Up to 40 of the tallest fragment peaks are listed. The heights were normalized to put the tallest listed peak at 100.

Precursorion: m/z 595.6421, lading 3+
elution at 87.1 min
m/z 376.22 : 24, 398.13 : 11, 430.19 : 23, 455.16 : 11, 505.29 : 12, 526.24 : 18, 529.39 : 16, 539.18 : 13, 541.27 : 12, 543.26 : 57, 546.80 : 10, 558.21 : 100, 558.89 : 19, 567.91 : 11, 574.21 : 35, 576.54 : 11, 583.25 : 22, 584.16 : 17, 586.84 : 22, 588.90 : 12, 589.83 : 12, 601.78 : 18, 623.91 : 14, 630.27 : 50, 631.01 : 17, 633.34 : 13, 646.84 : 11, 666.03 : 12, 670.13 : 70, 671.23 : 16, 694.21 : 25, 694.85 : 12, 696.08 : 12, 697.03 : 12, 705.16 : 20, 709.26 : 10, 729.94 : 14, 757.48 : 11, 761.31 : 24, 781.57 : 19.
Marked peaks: y1+ +K[+229.1629] at 376.22, y2+ +E at 505.29, y3+ +Q at 633.34, y8++ at 558.21, y9++ +S at 601.78, y10++ +G at 630.27, y11++ +A at 666.03, y13++ +AG at 729.94, b5+ at 398.13, b6+ +G at 455.16, b7+ +A at 526.24, b8+ +G at 583.25, b13++ at 541.27, b10-H2O+ at 709.26
Rank 1: [+42.0106]-AAAAAGAGSGPWAAQEK[+229.1629], 0.99
Elemental formula: C75[13C]4H122N21[15N]O25
Calculated monoisotopic mass: 1783.9056 Da
Precursor mass error: -0.6 ppm
Explained intensity: 39%
Protein match: Vacuolar fusion protein CCZ1 homolog (CCZ1, P86791)
Species: Homo sapiens
Observed mass: 1783.904 Da

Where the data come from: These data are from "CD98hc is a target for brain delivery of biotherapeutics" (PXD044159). Sample from Homo sapiens. The proteins had been digested by trypsin. These are CID spectra acquired on Orbitrap Fusion. Fragment m/z values are accurate only to about 0.5.